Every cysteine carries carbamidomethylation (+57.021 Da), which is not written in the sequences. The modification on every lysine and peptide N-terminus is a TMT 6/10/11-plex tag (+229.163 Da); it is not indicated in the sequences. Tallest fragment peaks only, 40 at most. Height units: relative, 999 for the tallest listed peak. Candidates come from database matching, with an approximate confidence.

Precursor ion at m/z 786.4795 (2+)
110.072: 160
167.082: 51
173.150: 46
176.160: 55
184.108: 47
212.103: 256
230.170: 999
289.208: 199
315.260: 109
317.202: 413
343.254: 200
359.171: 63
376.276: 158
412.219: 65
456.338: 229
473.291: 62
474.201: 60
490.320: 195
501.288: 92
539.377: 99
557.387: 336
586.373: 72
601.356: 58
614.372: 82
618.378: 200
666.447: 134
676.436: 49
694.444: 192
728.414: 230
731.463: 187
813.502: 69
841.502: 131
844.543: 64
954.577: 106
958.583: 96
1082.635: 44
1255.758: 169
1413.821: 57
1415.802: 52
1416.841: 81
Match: SPSLNLLQNK (confident)
Mods: only the fixed ones; Molecular formula: C64[13C]8H124N16[15N]2O20; Calculated monoisotopic mass: 1570.9448 Da; Precursor error: -0.2 ppm; Matched intensity: 62%; Precursor neutral mass: 1570.944 Da
Fragment annotation: 376.28 [y1 +K], 490.32 [y2 +N], 618.38 [y3 +Q], 731.46 [y4 +L], 844.54 [y5 +L], 958.58 [y6 +N], 1255.76 [y9 +PSL], 317.20 [b1 +S], 501.29 [b3 +PS], 614.37 [b4 +L], 728.41 [b5 +N], 841.50 [b6 +L], 954.58 [b7 +L], 1082.64 [b8 +Q], 601.36 [y3-NH3], 289.21 [a1], 473.29 [a3], 586.37 [a4], 813.50 [a6], 412.22 [int PSLN], 230.17 [intact tag]

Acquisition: The sample was sourced from Homo sapiens. Kinobeads competition pull-down with PARP inhibitors (olaparib, talazoparib, niraparib) in a lysate mix of human cell lines and placenta, in a 9-point dose-response with TMT quantification. The aim is to find kinase off-targets of each inhibitor. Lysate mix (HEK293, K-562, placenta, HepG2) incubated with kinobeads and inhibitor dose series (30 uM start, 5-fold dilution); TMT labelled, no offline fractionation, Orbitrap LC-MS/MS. Sample conditions: material: lysate mix of HEK293, K-562, HepG2 cells and placenta; method: kinobeads pull-down, TMT labelled. For digestion, trypsin was used.